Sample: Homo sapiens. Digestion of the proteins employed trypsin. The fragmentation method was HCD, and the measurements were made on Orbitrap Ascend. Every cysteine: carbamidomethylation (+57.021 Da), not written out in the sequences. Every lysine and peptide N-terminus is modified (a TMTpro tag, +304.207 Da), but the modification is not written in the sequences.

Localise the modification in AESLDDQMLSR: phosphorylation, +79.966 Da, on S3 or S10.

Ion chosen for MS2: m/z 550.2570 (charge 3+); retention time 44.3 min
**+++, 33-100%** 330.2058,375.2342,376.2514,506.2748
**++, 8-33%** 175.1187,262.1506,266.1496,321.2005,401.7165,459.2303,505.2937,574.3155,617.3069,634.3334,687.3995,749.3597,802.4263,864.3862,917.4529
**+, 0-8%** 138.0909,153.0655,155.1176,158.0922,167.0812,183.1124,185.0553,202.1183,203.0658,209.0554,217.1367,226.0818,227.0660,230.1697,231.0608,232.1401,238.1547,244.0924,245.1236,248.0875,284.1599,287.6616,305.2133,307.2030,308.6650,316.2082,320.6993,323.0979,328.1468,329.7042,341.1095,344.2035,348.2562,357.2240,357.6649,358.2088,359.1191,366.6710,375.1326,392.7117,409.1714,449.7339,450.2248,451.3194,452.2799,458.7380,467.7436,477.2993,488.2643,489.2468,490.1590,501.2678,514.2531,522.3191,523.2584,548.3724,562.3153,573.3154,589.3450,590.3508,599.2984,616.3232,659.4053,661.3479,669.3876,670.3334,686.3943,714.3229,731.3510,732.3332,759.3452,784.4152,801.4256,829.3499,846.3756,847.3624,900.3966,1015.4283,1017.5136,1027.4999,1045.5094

There is a fit between y3 at 375.2342, y4 at 506.2748 and y7 at 864.3862 and S3, and none between y3 at 375.2342, y4 at 506.2748 and y7 at 864.3862 and S10. Position of the modification: S3. Written out: AES[Phospho]LDDQMLSR.

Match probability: 99%
Peak labels: 158.0922 y1-NH3, 175.1187 y1, 203.0658 int DD-CO, 231.0608 int DD, 244.0924 int DQ, 245.1236 y2-NH3, 262.1506 y2, 305.2133 cleaved tag, 308.6650 y5-H2O++, 348.2562 a1, 357.2240 y3-H2O, 358.2088 y3-NH3, 359.1191 int DDQ, 366.6710 y6-NH3++, 375.1326 int DQM, 375.2342 y3, 376.2514 b1, 477.2993 a2, 488.2643 y4-H2O, 490.1590 int DDQM, 505.2937 b2, 506.2748 y4, 574.3155 b3-H3PO4, 616.3232 y5-H2O, 617.3069 y5-NH3, 634.3334 y5, 687.3995 b4-H3PO4, 731.3510 y6-H2O, 732.3332 y6-NH3, 749.3597 y6, 802.4263 b5-H3PO4, 846.3756 y7-H2O, 847.3624 y7-NH3, 864.3862 y7, 900.3966 b5, 917.4529 b6-H3PO4, 1015.4283 b6, 1045.5094 b7-H3PO4